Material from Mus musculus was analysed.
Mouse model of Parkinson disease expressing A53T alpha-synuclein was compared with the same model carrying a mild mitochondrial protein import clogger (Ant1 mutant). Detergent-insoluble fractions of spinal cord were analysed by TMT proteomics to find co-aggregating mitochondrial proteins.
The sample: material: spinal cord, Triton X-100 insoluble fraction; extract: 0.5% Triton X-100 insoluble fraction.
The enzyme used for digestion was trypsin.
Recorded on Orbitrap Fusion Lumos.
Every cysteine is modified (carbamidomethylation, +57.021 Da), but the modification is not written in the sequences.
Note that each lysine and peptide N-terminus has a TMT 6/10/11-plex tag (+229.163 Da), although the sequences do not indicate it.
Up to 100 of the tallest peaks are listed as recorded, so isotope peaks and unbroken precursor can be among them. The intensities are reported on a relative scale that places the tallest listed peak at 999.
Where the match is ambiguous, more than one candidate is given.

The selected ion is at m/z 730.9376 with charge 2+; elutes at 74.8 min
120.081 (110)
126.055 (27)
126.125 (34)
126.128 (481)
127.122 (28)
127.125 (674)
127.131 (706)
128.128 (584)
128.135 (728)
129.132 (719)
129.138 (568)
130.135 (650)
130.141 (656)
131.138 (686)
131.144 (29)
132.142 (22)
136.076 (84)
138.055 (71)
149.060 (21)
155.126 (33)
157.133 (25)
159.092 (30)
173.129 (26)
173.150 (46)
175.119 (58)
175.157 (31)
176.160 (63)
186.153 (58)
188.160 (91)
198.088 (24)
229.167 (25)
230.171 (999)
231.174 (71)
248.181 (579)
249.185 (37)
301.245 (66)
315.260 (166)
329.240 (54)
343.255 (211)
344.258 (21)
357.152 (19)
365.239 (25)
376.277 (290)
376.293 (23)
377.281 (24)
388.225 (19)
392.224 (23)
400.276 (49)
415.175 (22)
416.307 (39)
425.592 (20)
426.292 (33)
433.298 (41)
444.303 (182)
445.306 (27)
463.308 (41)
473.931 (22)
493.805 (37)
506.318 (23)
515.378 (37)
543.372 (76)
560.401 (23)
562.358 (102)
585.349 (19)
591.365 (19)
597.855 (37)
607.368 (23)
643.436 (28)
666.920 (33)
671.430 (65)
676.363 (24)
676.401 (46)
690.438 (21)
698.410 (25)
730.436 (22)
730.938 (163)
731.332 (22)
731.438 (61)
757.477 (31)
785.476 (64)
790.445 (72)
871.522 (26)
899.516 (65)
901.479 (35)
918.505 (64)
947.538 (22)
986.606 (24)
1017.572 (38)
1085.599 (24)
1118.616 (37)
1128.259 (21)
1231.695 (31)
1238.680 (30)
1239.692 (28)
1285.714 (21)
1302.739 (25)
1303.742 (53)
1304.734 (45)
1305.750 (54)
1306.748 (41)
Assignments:
230.17: cleaved tag
128.14: reporter
129.13: reporter
127.13: reporter
131.14: reporter
127.13: reporter
130.14: reporter
130.14: reporter
128.13: reporter
129.14: reporter
126.13: reporter
376.28: y1
343.26: b1
444.30: b2
315.26: a1
730.94: precursor^2
562.36: y2
543.37: b3
790.45: y4
231.17: cleaved tag 13C
671.43: b4
899.52: b6
785.48: b5
918.51: y5
731.44: precursor^2 13C
676.40: y3
416.31: a2
1017.57: y6
515.38: a3
1118.62: y7
901.48: y5-NH3
126.13: reporter
426.29: b2-H2O
757.48: a5
159.09: Imm-W
131.14: reporter
643.44: a4
127.12: reporter
445.31: b2 13C
871.52: a6
1085.60: b7
377.28: y1 13C
132.14: reporter 13C
415.18: internal NNW
344.26: b1 13C
357.15: internal QNN
Best match: LTVQNNWK (0.99)
Modifications: only the fixed ones | Molecular formula: C61[13C]8H111N15[15N]2O17 | Monoisotopic mass: 1459.8553 Da | Intensity explained: 79% | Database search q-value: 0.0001 | Source protein: Pleckstrin homology domain-containing family M member 3 (Plekhm3, Q8BM47) | Order not fixed by the main ion series: none